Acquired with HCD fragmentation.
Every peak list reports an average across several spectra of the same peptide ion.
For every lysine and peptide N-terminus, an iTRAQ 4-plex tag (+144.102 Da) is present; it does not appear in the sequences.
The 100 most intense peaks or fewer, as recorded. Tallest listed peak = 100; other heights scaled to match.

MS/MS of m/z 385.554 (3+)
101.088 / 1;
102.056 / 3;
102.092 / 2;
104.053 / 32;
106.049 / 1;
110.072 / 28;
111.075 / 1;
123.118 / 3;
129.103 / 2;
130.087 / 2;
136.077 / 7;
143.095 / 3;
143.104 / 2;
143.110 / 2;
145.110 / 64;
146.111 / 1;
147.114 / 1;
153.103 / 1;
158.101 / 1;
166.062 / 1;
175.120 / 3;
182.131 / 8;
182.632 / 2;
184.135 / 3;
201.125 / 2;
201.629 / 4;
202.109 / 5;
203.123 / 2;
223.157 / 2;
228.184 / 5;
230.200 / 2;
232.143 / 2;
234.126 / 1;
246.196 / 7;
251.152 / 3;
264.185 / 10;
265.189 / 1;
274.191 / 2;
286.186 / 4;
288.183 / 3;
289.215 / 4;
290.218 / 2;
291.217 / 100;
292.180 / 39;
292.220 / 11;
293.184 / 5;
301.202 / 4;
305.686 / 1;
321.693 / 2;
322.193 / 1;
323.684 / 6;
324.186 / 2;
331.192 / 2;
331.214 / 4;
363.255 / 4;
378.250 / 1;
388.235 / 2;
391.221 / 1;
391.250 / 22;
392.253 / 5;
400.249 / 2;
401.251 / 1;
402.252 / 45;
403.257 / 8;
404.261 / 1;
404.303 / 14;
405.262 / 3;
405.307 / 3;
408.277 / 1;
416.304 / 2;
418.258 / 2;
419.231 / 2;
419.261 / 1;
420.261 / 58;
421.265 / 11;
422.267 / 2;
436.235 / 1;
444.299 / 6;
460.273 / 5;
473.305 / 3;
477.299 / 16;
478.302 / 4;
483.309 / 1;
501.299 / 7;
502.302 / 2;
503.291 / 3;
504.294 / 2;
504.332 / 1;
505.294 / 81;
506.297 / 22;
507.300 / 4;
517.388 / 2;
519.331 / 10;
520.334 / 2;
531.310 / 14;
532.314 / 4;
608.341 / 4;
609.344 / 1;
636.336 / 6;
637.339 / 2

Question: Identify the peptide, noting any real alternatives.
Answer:
* FVNMVEK (confidence 99%)

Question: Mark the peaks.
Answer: y_1 at 291.217; b_3 at 505.294; cleaved tag at 145.110; y_2 at 420.261; y_2-H2O at 402.252; b_1 at 292.180; immonium M at 104.053; b_3 M+1 at 506.297; b_2 at 391.250; a_3 at 477.299; y_2 M+1 at 421.265; y_1 M+1 at 292.220; y_3 at 519.331; a_1 at 264.185; y_2-H2O M+1 at 403.257; b_4 at 636.336; b_1 M+1 at 293.184; b_2 M+1 at 392.253; y_2-H2O²⁺ at 201.629; a_2 at 363.255; a_3 M+1 at 478.302; b_3 M+2 at 507.300; a_4 at 608.341; immonium E at 102.056; y_3 M+1 at 520.334; b_4 M+1 at 637.339; y_2 M+2 at 422.267; y_1-NH3 at 274.191; a_4 M+1 at 609.344; y_2-H2O M+2 at 404.261; y_1²⁺ at 146.111; a_1 M+1 at 265.189